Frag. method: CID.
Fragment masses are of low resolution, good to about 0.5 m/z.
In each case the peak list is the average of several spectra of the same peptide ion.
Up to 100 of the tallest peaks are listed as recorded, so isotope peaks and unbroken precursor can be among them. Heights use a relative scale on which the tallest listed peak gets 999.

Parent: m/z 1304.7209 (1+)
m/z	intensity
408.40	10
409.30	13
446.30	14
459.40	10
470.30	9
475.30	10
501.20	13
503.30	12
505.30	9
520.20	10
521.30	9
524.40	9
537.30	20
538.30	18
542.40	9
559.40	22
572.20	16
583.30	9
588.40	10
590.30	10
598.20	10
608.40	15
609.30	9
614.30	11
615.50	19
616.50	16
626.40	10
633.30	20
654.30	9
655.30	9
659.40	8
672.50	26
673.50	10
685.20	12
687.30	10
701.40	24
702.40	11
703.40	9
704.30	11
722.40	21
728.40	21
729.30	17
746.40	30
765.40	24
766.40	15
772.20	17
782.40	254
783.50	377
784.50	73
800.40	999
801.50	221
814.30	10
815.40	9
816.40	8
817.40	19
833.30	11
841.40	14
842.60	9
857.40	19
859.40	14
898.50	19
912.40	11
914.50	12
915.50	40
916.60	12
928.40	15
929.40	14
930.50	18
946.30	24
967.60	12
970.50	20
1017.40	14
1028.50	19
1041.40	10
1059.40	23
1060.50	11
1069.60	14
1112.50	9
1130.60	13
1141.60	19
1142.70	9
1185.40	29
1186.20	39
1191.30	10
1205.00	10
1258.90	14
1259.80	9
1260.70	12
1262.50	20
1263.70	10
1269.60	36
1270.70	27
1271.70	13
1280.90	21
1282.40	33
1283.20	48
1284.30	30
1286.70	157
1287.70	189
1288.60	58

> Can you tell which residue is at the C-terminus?
Arginine [R].

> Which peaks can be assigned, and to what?
- 559.40: y5+
- 672.50: y6+ +L
- 800.40: y7+ +Q
- 915.50: y8+ +D
- 782.40: y7-H2O+
- 783.50: y7-NH3+
- 728.40: b6-H2O+
- 1286.70: prec-H2O+
- 1287.70: prec-NH3+
- 673.50: y6+ isotope
- 784.50: y7-NH3+ isotope
- 801.50: y7+ isotope
- 916.60: y8+ isotope

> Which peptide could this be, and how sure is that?
YLIDQLLAEAR
Confidence: 99%
Could also be: none

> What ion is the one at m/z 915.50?
The annotation at m/z 915.50 is y8+, which stands for the last 8 residues (DQLLAEAR), charge 1+.

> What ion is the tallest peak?
What appears at m/z 800.40 is y7+, namely the last 7 residues (QLLAEAR), charge 1+.

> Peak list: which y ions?
y5, y6, y7 and y8.

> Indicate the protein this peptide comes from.
Pyruvate dehydrogenase E1 component (aceE, P0AFG8), residues 35 to 45.